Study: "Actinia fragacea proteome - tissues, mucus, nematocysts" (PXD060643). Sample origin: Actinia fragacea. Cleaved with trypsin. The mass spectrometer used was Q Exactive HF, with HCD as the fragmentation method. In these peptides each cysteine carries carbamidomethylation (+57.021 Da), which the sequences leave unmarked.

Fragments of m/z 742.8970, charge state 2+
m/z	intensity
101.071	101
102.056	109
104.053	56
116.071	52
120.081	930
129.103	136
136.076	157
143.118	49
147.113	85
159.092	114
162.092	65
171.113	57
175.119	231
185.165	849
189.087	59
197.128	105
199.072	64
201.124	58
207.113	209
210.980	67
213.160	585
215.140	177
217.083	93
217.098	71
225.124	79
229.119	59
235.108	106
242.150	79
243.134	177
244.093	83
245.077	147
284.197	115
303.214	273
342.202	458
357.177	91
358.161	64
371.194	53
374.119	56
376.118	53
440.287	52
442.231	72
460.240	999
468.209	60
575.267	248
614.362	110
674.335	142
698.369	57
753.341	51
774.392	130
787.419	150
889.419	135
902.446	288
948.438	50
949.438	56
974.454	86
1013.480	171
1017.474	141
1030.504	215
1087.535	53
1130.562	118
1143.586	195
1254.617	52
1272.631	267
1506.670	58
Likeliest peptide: VIEIQDLVDPSEK
Assignment confidence: 99%
Chemical formula: C65H109N15O24; Theoretical neutral mass: 1483.7770 Da; Error: +1.7 ppm; Intensity explained: 61%; Cleavages seen: 9 of 12; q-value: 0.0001; From protein: Hypoxia up-regulated protein 1 (LOC116287920, A0A6P8H4W9); Protein positions: 512-524; Neutral mass: 1483.779 Da; Specificity: one end was not made by the enzyme; Stretches of unproven order: V1-I2, P10-E12
Peak identities:
147.113  y1
460.240  y4
575.267  y5
674.335  y6
787.419  y7
902.446  y8
1030.504  y9
1143.586  y10
1272.631  y11
213.160  b2
342.202  b3
698.369  b6
129.103  y1-H2O
442.231  y4-H2O
1013.480  y9-NH3
1254.617  y11-H2O
185.165  a2
189.087  int(SE-CO)
199.072  int(SE-H2O)
201.124  int(DL-CO)
215.140  int(IE-CO)
217.083  int(SE)
225.124  int(IE-H2O)
229.119  int(DL)
242.150  int(IQ)
243.134  int(IE)
244.093  int(QD)
357.177  int(IQD)
371.194  int(EIQ)
101.071  immonium Q
102.056  immonium E